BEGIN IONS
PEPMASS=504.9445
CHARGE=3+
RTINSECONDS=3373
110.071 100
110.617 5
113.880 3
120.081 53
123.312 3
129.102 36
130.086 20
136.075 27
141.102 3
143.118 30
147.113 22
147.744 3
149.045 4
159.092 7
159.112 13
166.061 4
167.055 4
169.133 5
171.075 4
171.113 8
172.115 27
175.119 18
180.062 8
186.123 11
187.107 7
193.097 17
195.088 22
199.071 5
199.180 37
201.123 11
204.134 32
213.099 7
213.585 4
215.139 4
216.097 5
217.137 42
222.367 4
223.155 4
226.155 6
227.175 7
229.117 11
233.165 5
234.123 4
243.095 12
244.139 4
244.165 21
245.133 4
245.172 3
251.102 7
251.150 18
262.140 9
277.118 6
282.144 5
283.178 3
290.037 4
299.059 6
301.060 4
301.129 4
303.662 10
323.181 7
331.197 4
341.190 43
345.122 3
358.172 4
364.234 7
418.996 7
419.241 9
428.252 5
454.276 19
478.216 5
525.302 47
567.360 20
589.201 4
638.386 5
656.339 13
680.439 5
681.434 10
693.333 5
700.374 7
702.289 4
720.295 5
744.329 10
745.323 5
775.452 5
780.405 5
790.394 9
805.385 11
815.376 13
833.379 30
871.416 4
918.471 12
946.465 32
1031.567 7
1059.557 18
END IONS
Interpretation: unknown
Neutral mass: 1511.812 Da

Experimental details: Organisms in this study: Caenorhabditis elegans and Homo sapiens. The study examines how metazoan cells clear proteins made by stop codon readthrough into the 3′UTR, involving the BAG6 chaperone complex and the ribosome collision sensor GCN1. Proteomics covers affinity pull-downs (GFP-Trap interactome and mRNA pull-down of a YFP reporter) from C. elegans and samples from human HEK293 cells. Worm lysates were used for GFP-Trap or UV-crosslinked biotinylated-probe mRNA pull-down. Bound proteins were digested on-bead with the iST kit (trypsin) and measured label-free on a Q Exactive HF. Peptides were produced with trypsin as the protease. Acquisition details: instrument Q Exactive HF, fragmentation HCD.